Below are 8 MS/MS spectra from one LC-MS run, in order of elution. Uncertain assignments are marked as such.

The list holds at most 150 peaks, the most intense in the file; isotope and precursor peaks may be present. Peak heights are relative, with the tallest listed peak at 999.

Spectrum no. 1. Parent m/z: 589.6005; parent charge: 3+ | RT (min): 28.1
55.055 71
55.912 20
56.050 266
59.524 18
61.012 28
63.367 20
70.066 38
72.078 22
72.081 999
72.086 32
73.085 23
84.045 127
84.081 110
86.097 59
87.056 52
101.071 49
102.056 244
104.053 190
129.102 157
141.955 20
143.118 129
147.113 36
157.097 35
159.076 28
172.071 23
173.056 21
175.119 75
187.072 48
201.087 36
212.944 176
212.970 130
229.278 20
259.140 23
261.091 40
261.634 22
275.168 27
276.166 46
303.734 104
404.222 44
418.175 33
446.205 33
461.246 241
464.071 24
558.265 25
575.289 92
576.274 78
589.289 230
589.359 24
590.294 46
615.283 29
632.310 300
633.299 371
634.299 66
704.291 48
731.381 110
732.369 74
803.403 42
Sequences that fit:
* KGEMQNM(+15.99)EAVGN(+0.98)GQTR (prob. 0.75)
* KGEM(+15.99)QNMEAVGN(+0.98)GQTR (prob. 0.20)
The fragments leave the site open.
Protein: Large ribosomal subunit assembly factor BipA (bipA, A0A3F3H0F6) | Residues: 430-445 | Measured neutral mass: 1765.780 Da
Fragment matches under the best match: y1+ = 175.119; y2+ = 276.166; y3+ = 404.222; y4+ = 461.246; y5+ = 576.274; y6+ = 633.299; y7+ = 732.369; y8+ = 803.403; b4+ = 446.205; b7++ = 418.175; y2-NH3+ = 259.140; y5-H2O+ = 558.265; y6-H2O+ = 615.283; int(VG-CO) = 129.102; int(VG) = 157.097; int(GE-CO) = 159.076; int(GN(+0.98)) = 173.056; int(GE) = 187.072; int(EA) = 201.087; int(EM) = 261.091; imm(V) = 72.081; imm(E-H2O) = 84.045; imm(K-NH3) = 84.081; imm(N) = 87.056; imm(Q) = 101.071; imm(E) = 102.056; imm(M) = 104.053; imm(V) isotope = 73.085; y6+ isotope = 634.299

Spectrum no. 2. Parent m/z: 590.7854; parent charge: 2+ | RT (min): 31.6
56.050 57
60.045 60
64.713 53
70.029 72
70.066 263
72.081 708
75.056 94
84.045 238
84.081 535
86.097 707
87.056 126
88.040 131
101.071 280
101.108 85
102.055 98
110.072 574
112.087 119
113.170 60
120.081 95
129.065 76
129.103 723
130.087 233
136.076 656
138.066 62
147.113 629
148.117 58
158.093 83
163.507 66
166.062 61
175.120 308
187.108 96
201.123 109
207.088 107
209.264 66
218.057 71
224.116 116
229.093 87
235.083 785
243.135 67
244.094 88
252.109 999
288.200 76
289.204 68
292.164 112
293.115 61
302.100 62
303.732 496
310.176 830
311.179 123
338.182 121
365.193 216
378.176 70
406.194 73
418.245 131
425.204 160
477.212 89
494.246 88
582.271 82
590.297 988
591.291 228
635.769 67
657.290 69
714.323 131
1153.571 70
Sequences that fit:
* NHIEYVDYK (prob. 0.99)
Theoretical neutral mass: 1179.5560 Da | Intensity explained: 64% | Protein: Small ribosomal subunit protein bS18 (rpsR, A0A3F3H4R0) | Residues: 29-37 | Measured neutral mass: 1179.556 Da | Order not fixed by the main ion series: N1-H2, E4-V6
Fragment matches: y1+ = 147.113; y2+ = 310.176; y3+ = 425.204; b2+ = 252.109; b3+ = 365.193; y1-H2O+ = 129.103; y1-NH3+ = 130.087; y2-H2O+ = 292.164; b2-NH3+ = 235.083; b4-NH3+ = 477.212; a1+ = 87.056; a2+ = 224.116; prec-NH3++ = 582.271; int(IE) = 243.135; int(EY) = 293.115; int(IEY) = 406.194; imm(V) = 72.081; imm(E-H2O) = 84.045; imm(K-NH3) = 84.081; imm(L/I) = 86.097; imm(D) = 88.040; imm(K) = 101.108; imm(E) = 102.055; imm(H) = 110.072; imm(Y) = 136.076; y1+ isotope = 148.117; y2+ isotope = 311.179

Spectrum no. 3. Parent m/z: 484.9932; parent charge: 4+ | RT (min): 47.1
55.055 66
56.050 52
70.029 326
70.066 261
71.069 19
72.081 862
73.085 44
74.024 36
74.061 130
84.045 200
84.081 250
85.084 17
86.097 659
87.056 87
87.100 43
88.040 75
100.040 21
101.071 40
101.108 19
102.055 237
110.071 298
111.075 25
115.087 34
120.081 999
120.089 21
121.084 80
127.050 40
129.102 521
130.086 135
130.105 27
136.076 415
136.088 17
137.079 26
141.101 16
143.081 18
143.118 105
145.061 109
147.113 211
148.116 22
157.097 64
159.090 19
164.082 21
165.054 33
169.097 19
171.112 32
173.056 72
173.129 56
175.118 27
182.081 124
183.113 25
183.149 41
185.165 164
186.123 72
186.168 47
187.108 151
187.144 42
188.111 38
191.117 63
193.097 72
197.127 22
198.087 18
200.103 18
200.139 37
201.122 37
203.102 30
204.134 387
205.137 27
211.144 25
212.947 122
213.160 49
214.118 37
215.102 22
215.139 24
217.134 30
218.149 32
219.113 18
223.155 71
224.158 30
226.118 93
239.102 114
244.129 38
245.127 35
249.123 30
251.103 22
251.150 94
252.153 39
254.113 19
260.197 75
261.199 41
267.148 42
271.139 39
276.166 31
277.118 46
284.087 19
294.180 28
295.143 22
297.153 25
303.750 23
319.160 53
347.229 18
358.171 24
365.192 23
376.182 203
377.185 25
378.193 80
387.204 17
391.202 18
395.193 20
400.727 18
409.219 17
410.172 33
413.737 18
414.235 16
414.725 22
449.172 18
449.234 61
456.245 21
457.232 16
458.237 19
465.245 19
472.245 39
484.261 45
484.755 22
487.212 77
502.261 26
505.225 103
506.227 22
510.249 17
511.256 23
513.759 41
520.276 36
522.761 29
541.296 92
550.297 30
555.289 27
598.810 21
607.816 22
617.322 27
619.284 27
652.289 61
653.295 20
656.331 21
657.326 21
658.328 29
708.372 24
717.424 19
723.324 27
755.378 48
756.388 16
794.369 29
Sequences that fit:
* N(+0.98)GVNLHLGHTVAAFEGDGK (prob. 0.95)
Theoretical neutral mass: 1935.9439 Da | Intensity explained: 66% | Measured neutral mass: 1935.944 Da | Order not fixed by the main ion series: N1-G2, V3-H9
Fragment matches: y1+ = 147.113; y1++ = 74.061; y2+ = 204.134; y3+ = 319.160; y4+ = 376.182; y5+ = 505.225; y6+ = 652.289; y7+ = 723.324; y8+ = 794.369; b2+ = 173.056; b9++ = 472.245; b10++ = 522.761; b12++ = 607.816; y1-H2O+ = 129.102; y1-NH3+ = 130.086; y2-H2O+ = 186.123; y2-NH3+ = 187.108; y4-H2O+ = 358.171; y5-H2O+ = 487.212; b3-H2O+ = 254.113; b6-NH3+ = 619.284; b8-NH3++ = 395.193; b10-H2O++ = 513.759; b12-H2O++ = 598.810; a1+ = 88.040; a2+ = 145.061; a3+ = 244.129; int(AA-CO) = 115.087; int(AA) = 143.081; int(LG-CO) = 143.118; int(GV) = 157.097; int(LG) = 171.112; int(TV-CO) = 173.129; int(TV-H2O) = 183.113; int(AF-CO) = 191.117; int(TV) = 201.122; int(VN) = 214.118; int(AF) = 219.113; int(LH-CO) = 223.155; int(FE-CO) = 249.123; int(LH) = 251.150; int(GVN) = 271.139; int(FE) = 277.118; int(NLH) = 365.192; int(LGHT) = 409.219; imm(V) = 72.081; imm(E-H2O) = 84.045; imm(K-NH3) = 84.081; imm(L/I) = 86.097; imm(N) = 87.056; imm(K) = 101.108; imm(E) = 102.055; imm(H) = 110.071; imm(F) = 120.081; imm(V) isotope = 73.085; imm(K-NH3) isotope = 85.084; imm(L/I) isotope = 87.100; imm(H) isotope = 111.075; imm(F) isotope = 121.084; y1-H2O+ isotope = 130.105; y1+ isotope = 148.116; y2-NH3+ isotope = 188.111; y2+ isotope = 205.137; int(LH) isotope = 252.153; y4+ isotope = 377.185; y5+ isotope = 506.227; y6+ isotope = 653.295

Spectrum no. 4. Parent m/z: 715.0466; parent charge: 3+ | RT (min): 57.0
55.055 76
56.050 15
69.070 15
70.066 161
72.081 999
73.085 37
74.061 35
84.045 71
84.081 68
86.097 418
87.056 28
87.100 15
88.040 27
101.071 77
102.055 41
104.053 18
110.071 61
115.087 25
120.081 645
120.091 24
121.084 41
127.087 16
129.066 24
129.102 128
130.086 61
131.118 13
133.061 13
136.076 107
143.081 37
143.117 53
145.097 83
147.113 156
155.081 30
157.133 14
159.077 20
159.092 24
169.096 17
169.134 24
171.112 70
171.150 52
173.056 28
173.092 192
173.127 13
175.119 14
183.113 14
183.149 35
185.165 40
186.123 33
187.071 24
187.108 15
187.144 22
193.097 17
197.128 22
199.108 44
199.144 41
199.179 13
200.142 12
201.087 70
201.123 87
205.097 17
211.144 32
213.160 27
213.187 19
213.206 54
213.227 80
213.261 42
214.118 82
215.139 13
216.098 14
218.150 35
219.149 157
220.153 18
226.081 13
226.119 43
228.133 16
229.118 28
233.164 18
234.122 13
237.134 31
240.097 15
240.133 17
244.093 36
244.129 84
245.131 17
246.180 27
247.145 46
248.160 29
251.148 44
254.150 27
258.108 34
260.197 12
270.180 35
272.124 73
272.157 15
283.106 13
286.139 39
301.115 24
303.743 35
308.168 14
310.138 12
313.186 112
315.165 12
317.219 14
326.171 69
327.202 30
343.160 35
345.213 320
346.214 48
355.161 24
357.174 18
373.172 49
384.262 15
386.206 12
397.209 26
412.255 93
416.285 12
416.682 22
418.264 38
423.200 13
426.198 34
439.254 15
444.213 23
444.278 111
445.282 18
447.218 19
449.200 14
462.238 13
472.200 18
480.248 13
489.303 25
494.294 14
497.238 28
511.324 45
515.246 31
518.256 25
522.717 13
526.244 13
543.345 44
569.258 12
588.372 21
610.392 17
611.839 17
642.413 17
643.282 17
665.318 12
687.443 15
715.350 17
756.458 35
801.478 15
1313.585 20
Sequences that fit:
* LHGN(+0.98)GYGDQFVVVNVVVPTK (prob. 0.95)
Theoretical neutral mass: 2142.1110 Da | Intensity explained: 62% | Measured neutral mass: 2142.118 Da | Order not fixed by the main ion series: L1-H2, G5-Y6, G7-Q9, F10-V13
Fragment matches: y1+ = 147.113; y1++ = 74.061; y2+ = 248.160; y3+ = 345.213; y4+ = 444.278; y5+ = 543.345; y6+ = 642.413; y7+ = 756.458; b2+ = 251.148; b3+ = 308.168; b4+ = 423.200; b6+ = 643.282; b9++ = 472.200; y1-H2O+ = 129.102; y1-NH3+ = 130.086; y3-H2O+ = 327.202; int(VP-CO) = 169.134; int(PT-CO) = 171.112; int(VV-CO) = 171.150; int(GN(+0.98)) = 173.056; int(VN-CO) = 186.123; int(VP) = 197.128; int(PT) = 199.108; int(VV) = 199.144; int(VN) = 214.118; int(DQ-CO) = 216.098; int(FV-CO) = 219.149; int(DQ) = 244.093; int(FV) = 247.145; int(GDQ) = 301.115; int(VVN) = 313.186; int(FVV) = 346.214; int(VVVN) = 412.255; int(FVVV) = 445.282; imm(P) = 70.066; imm(V) = 72.081; imm(Q-NH3) = 84.045; imm(K-NH3) = 84.081; imm(L/I) = 86.097; imm(N) = 87.056; imm(D) = 88.040; imm(Q) = 101.071; imm(H) = 110.071; imm(F) = 120.081; imm(Y) = 136.076; imm(V) isotope = 73.085; imm(L/I) isotope = 87.100; imm(F) isotope = 121.084; int(FV-CO) isotope = 220.153

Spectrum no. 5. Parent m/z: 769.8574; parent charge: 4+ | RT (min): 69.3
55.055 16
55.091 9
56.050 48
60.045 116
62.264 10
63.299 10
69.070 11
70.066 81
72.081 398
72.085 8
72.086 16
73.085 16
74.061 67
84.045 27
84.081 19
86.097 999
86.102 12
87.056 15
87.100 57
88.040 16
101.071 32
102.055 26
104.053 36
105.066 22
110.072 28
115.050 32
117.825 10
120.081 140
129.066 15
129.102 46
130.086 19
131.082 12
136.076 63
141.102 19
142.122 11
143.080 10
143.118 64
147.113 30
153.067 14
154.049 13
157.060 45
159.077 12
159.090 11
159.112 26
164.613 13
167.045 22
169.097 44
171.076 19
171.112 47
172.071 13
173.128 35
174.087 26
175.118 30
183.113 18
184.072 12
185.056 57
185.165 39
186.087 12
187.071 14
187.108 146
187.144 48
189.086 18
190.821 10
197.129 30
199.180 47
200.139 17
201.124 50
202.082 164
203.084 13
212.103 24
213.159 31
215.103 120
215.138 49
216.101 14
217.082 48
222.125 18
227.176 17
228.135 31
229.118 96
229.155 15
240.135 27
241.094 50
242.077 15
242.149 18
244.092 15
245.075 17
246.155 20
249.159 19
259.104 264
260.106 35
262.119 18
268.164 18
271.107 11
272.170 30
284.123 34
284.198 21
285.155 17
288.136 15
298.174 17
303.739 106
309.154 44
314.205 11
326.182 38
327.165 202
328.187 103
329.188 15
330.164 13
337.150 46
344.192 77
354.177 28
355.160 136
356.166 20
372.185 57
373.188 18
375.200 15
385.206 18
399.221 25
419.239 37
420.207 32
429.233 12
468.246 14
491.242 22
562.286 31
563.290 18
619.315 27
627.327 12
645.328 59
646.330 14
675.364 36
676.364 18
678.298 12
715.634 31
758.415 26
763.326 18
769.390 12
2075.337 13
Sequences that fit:
* SNGLIDVLTDTDFFDHKDEFM(+15.99)AEFPR via the M+1 peak (prob. 0.80)
* another sequence or form (prob. 0.20)
Measured neutral mass: 3075.400 Da (M+1 peak)
Fragment matches: y1+ = 175.118; y2+ = 272.170; y3+ = 419.239; y5+ = 619.315; b2+ = 202.082; b3+ = 259.104; b4+ = 372.185; b2-H2O+ = 184.072; b2-NH3+ = 185.056; b3-H2O+ = 241.094; b3-NH3+ = 242.077; b4-H2O+ = 354.177; b4-NH3+ = 355.160; b5-NH3+ = 468.246; a1+ = 60.045; a2+ = 174.087; a4+ = 344.192; int(GL-CO) = 143.118; int(GL) = 171.112; int(NG) = 172.071; int(VL-CO) = 185.165; int(DV-CO) = 187.108; int(LT-CO) = 187.144; int(TD-CO) = 189.086; int(LT-H2O) = 197.129; int(LI-CO) = 199.180; int(ID-CO) = 201.124; int(VL) = 213.159; int(DV) = 215.103; int(LT) = 215.138; int(TD) = 217.082; int(LI) = 227.176; int(ID) = 229.118; int(DE) = 245.075; int(GLI) = 284.198; int(NGL) = 285.155; int(VLT) = 314.205; int(IDV) = 328.187; int(LTD) = 330.164; int(GLID) = 399.221; int(DVLT) = 429.233; imm(P) = 70.066; imm(V) = 72.081; imm(T) = 74.061; imm(E-H2O) = 84.045; imm(K-NH3) = 84.081; imm(L/I) = 86.097; imm(N) = 87.056; imm(D) = 88.040; imm(E) = 102.055; imm(M) = 104.053; imm(H) = 110.072; imm(F) = 120.081; imm(V) isotope = 73.085; imm(L/I) isotope = 87.100; b2+ isotope = 203.084; b3+ isotope = 260.106; int(IDV) isotope = 329.188; b4-NH3+ isotope = 356.166; b4+ isotope = 373.188

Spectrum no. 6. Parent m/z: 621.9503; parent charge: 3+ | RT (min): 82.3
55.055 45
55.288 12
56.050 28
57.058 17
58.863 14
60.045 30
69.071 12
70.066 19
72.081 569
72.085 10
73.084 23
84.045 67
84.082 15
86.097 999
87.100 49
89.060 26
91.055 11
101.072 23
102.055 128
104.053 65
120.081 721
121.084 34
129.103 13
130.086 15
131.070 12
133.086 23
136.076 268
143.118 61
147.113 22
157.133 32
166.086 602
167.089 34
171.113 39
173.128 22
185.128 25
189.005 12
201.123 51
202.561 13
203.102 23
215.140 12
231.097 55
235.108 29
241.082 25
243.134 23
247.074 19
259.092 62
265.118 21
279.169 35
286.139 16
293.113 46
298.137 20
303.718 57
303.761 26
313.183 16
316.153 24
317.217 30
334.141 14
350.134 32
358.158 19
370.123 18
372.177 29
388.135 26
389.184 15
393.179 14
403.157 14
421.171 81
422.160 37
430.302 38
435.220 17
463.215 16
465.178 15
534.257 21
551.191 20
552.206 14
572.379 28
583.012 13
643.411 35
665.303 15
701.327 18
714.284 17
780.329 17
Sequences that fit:
* ISDFAMDVYEEEVGLF (prob. 0.99)
Theoretical neutral mass: 1862.8284 Da | Intensity explained: 83% | Protein: D-lactate dehydrogenase (FTRO_0060350, A0A3F3HFV6) | Residues: 253-268 | Measured neutral mass: 1862.829 Da | Order not fixed by the main ion series: I1-S2, V8-G14
Fragment matches: y1+ = 166.086; y2+ = 279.169; b2+ = 201.123; b3+ = 316.153; b4+ = 463.215; b5+ = 534.257; b6+ = 665.303; b7+ = 780.329; b3-H2O+ = 298.137; a2+ = 173.128; int(GL-CO) = 143.118; int(GL) = 171.113; int(EE-CO) = 231.097; int(EE-H2O) = 241.082; int(MD) = 247.074; int(EE) = 259.092; int(YE-CO) = 265.118; int(EVG) = 286.139; int(YE) = 293.113; int(DFA) = 334.141; int(SDF) = 350.134; int(EEE-H2O) = 370.123; int(EEE) = 388.135; int(SDFA) = 421.171; int(YEE) = 422.160; int(DFAM) = 465.178; imm(S) = 60.045; imm(V) = 72.081; imm(E-H2O) = 84.045; imm(L/I) = 86.097; imm(E) = 102.055; imm(M) = 104.053; imm(F) = 120.081; imm(Y) = 136.076; imm(V) isotope = 73.084; imm(L/I) isotope = 87.100; imm(F) isotope = 121.084; y1+ isotope = 167.089

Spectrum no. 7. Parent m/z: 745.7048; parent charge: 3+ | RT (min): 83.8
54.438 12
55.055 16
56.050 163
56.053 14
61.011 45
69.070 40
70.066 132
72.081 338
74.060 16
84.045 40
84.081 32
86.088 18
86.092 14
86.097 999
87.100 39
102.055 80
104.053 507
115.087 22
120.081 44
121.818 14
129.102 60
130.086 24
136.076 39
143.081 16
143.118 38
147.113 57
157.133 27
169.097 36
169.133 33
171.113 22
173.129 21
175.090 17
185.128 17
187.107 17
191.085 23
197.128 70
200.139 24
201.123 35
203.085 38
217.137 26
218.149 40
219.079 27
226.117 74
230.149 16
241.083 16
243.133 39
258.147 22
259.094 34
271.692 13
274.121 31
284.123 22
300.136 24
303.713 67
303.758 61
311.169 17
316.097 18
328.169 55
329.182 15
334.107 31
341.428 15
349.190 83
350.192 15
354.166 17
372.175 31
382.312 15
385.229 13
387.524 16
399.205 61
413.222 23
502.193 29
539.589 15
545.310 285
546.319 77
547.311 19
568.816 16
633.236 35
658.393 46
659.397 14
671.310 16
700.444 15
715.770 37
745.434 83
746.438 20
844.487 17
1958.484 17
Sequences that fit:
* MSDPAMIEEIMAAVSIPVMAK via the M+1 peak (prob. 0.99)
Theoretical neutral mass: 2233.0867 Da | Intensity explained: 77% | Protein: Pyridoxal 5'-phosphate synthase subunit PdxS (pdxS, A0A3F3H112) | Residues: 61-81 | Measured neutral mass: 2234.093 Da (M+1 peak) | Order not fixed by the main ion series: M1-S2, P4-A5, I7-A13, V14-S15, P17-V18
Fragment matches: y1+ = 147.113; y1++ = 74.060; y2+ = 218.149; y3+ = 349.190; y5+ = 545.310; y6+ = 658.393; y8+ = 844.487; b2+ = 219.079; b3+ = 334.107; b5+ = 502.193; b6+ = 633.236; y1-H2O+ = 129.102; y1-NH3+ = 130.086; y2-H2O+ = 200.139; y2-NH3+ = 201.123; b3-H2O+ = 316.097; a2+ = 191.085; int(AA-CO) = 115.087; int(AA) = 143.081; int(AV-CO) = 143.118; int(PA) = 169.097; int(PV-CO) = 169.133; int(AV) = 171.113; int(AM-CO) = 175.090; int(VS) = 187.107; int(PV) = 197.128; int(AM) = 203.085; int(EE-H2O) = 241.083; int(IE) = 243.133; int(AVS) = 258.147; int(EE) = 259.094; int(MAA) = 274.121; int(DPA) = 284.123; int(PAM) = 300.136; int(PVM) = 328.169; int(AAVS) = 329.182; int(IEE-H2O) = 354.166; int(IEE) = 372.175; int(PVMA) = 399.205; int(PAMI) = 413.222; int(PAMIEE) = 671.310; imm(P) = 70.066; imm(V) = 72.081; imm(E-H2O) = 84.045; imm(K-NH3) = 84.081; imm(L/I) = 86.097; imm(E) = 102.055; imm(M) = 104.053; imm(L/I) isotope = 87.100; y3+ isotope = 350.192; y6+ isotope = 659.397

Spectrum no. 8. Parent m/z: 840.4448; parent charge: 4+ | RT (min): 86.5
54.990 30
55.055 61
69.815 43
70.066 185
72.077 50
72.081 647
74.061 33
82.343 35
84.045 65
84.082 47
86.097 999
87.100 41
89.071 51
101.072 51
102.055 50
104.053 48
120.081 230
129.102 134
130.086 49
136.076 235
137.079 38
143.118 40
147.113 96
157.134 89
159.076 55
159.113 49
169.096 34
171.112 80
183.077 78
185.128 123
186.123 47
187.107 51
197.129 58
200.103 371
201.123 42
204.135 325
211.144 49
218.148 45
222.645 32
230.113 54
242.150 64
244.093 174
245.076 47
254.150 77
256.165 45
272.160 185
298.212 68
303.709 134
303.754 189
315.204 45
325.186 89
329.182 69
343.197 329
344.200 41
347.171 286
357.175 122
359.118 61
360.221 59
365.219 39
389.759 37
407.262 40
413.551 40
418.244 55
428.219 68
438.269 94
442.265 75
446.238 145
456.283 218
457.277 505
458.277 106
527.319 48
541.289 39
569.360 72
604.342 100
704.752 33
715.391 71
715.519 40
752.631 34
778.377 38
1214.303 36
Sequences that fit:
* SALAILAGADPASLVAAIDQDEVGYLTQFPGVGK via the M+1 peak (prob. 0.85)
* another sequence or form (prob. 0.15)
Theoretical neutral mass: 3356.7504 Da | Intensity explained: 77% | Protein: Holliday junction branch migration complex subunit RuvA (ruvA, A0A3F3GZY5) | Residues: 83-116 | Measured neutral mass: 3357.750 Da (M+1 peak) | Order not fixed by the main ion series: S1-A2, A7-Q28, G31-V32
Fragment matches: y1+ = 147.113; y1++ = 74.061; y2+ = 204.135; y4+ = 360.221; y5+ = 457.277; y6+ = 604.342; b2+ = 159.076; b3+ = 272.160; b4+ = 343.197; b5+ = 456.283; b6+ = 569.360; y1-H2O+ = 129.102; y1-NH3+ = 130.086; y2-H2O+ = 186.123; y2-NH3+ = 187.107; y7-NH3+ = 715.391; b3-H2O+ = 254.150; b4-H2O+ = 325.186; b5-H2O+ = 438.269; a4+ = 315.204; int(VA-CO) = 143.118; int(AL-CO) = 157.134; int(PA) = 169.096; int(VA) = 171.112; int(AL) = 185.128; int(AGA) = 200.103; int(SL) = 201.123; int(TQ) = 230.113; int(LAG) = 242.150; int(DQ) = 244.093; int(DE) = 245.076; int(ALA) = 256.165; int(LAI) = 298.212; int(IDQ) = 357.175; int(DQD) = 359.118; imm(P) = 70.066; imm(V) = 72.081; imm(E-H2O) = 84.045; imm(K-NH3) = 84.082; imm(L/I) = 86.097; imm(Q) = 101.072; imm(E) = 102.055; imm(F) = 120.081; imm(Y) = 136.076; imm(L/I) isotope = 87.100; imm(Y) isotope = 137.079; b4+ isotope = 344.200; y5+ isotope = 458.277

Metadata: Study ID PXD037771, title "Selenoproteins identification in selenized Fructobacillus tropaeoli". The sample was prepared from Fructobacillus tropaeoli. Sample conditions: strain: CRL 2034; material: cell-free extract; medium: MRSf; time: 24 h growth; extract: size-exclusion chromatography selenium peak fraction, trypsin digest. Digestion protease: trypsin. Note that the data were acquired on Q Exactive HF with HCD fragmentation.